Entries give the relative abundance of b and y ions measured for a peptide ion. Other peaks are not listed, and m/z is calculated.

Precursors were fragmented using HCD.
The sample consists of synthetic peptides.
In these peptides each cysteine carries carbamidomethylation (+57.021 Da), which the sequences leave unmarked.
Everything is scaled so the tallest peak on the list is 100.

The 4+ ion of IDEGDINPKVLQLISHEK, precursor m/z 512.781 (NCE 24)
147.113	7	y1
229.118	49	b2
276.155	3	y2
307.169	8	y5++
358.161	5	b3
363.711	7	y6++
413.214	4	y3
415.182	2	b4
431.263	2	y11+++
500.246	34	y4
530.209	8	b5
545.314	7	y14+++
564.321	28	y15+++
597.822	6	b11++
607.335	36	y16+++
613.330	22	y5
643.293	3	b6
645.678	100	y17+++
661.851	18	b12++
703.412	25	y12++
718.393	12	b13++
726.414	15	y6
757.336	3	b7
759.954	10	y13++
817.467	8	y14++
818.451	6	b15++
845.978	62	y15++
854.473	5	y7

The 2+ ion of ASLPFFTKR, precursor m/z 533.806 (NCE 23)
159.076	4	b2
175.119	3	y1
272.160	3	b3
303.214	1	y2
369.213	2	b4
398.229	100	y6++
404.262	3	y3
454.771	31	y7++
498.287	8	y8++
516.282	2	b5
551.330	6	y4
698.398	6	y5
795.451	84	y6
892.493	1	b8
908.535	4	y7
995.567	1	y8

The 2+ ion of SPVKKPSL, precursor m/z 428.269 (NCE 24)
132.102	3	y1
185.092	25	b2
219.134	4	y2
284.160	15	b3
316.187	13	y3
319.205	9	b6++
336.226	23	y6++
362.721	16	b7++
384.753	100	y7++
412.255	5	b4
444.282	18	y4
540.350	12	b5
572.377	42	y5
637.403	3	b6
671.445	42	y6
724.435	3	b7
768.498	4	y7

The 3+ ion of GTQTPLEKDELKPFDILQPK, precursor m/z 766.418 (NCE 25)
147.113	4	y1
159.076	6	b2
244.166	62	y2
287.135	11	b3
372.224	6	y3
388.183	40	b4
479.274	31	y8++
485.235	2	b5
485.308	2	y4
543.321	13	y9++
550.267	3	b10++
598.392	12	y5
599.863	12	y10++
664.385	8	y11++
670.856	18	b12++
713.419	5	y6
719.383	4	b13++
727.362	5	b7
785.946	6	y13++
850.430	12	b15++
860.488	2	y7
906.973	6	b16++
955.535	100	y16++
957.540	95	y8
963.515	7	b17++
970.484	7	b9
1006.059	37	y17++
1027.544	27	b18++
1070.088	4	y18++
1085.635	3	y9
1099.527	14	b10
1212.611	32	b11
1340.706	8	b12

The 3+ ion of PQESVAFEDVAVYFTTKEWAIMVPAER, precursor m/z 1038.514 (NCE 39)
175.119	40	y1
226.119	100	b2
304.162	3	y2
355.161	60	b3
375.199	3	y3
442.193	20	b4
472.251	59	y4
541.262	11	b5
571.320	18	y5
601.305	4	y10++
612.299	9	b6
702.360	28	y6
759.367	7	b7
815.444	23	y7
886.482	28	y8
1003.437	12	b9
1072.561	33	y9
1201.603	26	y10
1329.698	15	y11
1430.746	13	y12
1531.794	18	y13
1678.862	11	y14
1841.925	13	y15

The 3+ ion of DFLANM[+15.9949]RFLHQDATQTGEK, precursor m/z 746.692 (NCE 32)
147.113	27	y1
263.103	100	b2
276.155	8	y2
333.177	25	y3
376.187	30	b3
432.705	2	b7++
434.225	34	y4
447.224	6	b4
489.230	5	y9++
557.760	23	y10++
562.283	10	y5
631.311	11	b10++
663.331	22	y6
687.836	3	y12++
695.340	10	b11++
734.368	33	y7
752.854	15	b12++
765.887	7	y13++
788.372	9	b13++
838.896	4	b14++
839.404	10	y14++
849.395	40	y8
896.426	15	y15++
902.925	3	b15++
931.944	31	y16++
977.453	32	y9
981.960	3	b17++
988.486	16	y17++
1011.472	7	b8
1046.481	3	b18++
1114.512	14	y10
1124.556	21	b9
1227.596	3	y11
1261.615	7	b10

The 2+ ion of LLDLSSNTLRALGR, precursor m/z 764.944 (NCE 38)
175.119	22	y1
227.175	21	b2
232.140	8	y2
342.202	54	b3
345.224	6	y3
393.751	3	y7++
416.262	16	y4
450.772	3	y8++
455.286	2	b4
494.288	5	y9++
537.804	7	y10++
542.318	1	b5
592.835	1	b11++
594.346	100	y11++
651.860	11	y12++
685.447	2	y6
708.402	8	y13++
786.494	1	y7
844.441	1	b8
987.569	3	y9
1074.601	5	y10
1113.626	3	b10
1184.663	1	b11
1187.686	1	y11
1297.747	1	b12
1302.712	2	y12
1354.769	5	b13